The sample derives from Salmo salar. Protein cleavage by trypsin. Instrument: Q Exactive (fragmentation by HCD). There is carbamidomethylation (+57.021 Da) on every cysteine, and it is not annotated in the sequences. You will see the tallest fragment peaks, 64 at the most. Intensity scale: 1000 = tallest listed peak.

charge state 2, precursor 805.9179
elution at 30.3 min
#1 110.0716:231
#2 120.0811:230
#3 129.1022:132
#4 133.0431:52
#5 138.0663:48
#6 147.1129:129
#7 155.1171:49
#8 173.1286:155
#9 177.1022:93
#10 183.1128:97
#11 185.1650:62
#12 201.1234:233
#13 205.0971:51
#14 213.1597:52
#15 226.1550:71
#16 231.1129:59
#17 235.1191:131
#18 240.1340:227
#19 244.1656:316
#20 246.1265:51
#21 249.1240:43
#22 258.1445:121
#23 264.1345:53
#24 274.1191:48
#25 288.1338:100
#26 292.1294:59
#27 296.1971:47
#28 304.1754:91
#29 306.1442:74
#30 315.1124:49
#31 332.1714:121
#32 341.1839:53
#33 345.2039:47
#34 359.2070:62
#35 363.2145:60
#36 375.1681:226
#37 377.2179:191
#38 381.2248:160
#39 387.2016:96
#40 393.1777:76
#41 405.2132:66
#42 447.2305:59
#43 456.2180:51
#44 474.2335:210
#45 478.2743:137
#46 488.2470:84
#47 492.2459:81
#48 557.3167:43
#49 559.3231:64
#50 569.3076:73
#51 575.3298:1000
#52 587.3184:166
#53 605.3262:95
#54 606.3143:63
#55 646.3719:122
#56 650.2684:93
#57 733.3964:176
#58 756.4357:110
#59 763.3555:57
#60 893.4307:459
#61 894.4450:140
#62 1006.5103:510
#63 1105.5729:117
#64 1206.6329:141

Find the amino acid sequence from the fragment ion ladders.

The 2+ precursor at m/z 805.9179 corresponds to a neutral mass of 1609.821 Da.

y series, C-terminal residue first, counted from water plus a proton (19.018):
y1 147.1129: +128.0951 = K
y2 244.1656: +97.0527 = P
y3 381.2248: +137.0592 = H
y4 478.2743: +97.0495 = P
y5 575.3298: +97.0555 = P
y6 646.3719: +71.0421 = A
y7 733.3964: +87.0245 = S
y8 893.4307: +160.0343 = C(+57.02)
y9 1006.5103: +113.0796 = L/I
y10 1105.5729: +99.0626 = V
y11 1206.6329: +101.0600 = T
From the last y ion up to MH+: 404.20 = a stretch of undetermined residues

In the b series, reading runs from the N-terminus and begins at a proton (1.007):
b2 201.1234: +200.1161 = a gap, perhaps L/I + S, or T + V
b3 258.1445: +57.0211 = G
b4 405.2132: +147.0687 = F
b6 605.3262: +200.1130 = a gap, perhaps L/I + S, or T + V

Putting the steps together: <gap 200.1161>GFTVLCSAPPHPK. This is not a full sequence. Any L could be I.

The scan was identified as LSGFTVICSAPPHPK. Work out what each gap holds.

LS weighs 200.116, for the gap of 200.1161.
Whole peptide: calculated 1609.829 Da, measured 1609.821.

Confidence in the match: 99%
Peak labels:
147.1129  y1
244.1656  y2
381.2248  y3
478.2743  y4
575.3298  y5
646.3719  y6
733.3964  y7
893.4307  y8
1006.5103  y9
1105.5729  y10
1206.6329  y11
201.1234  b2
258.1445  b3
405.2132  b4
605.3262  b6
129.1022  y1-H2O
226.1550  y2-H2O
363.2145  y3-H2O
183.1128  b2-H2O
240.1340  b3-H2O
387.2016  b4-H2O
488.2470  b5-H2O
587.3184  b6-H2O
173.1286  a2
377.2179  a4
177.1022  GF-CO internal
185.1650  VI-CO internal
205.0971  GF internal
213.1597  VI internal
231.1129  FT-H2O internal
235.1191  PH internal
249.1240  FT internal
274.1191  SGF-H2O internal
288.1338  GFT-H2O internal
292.1294  SGF internal
306.1442  GFT internal
332.1714  PPH internal
393.1777  SGFT internal
110.0716  imm. H
120.0811  imm. F
133.0431  imm. C(cam)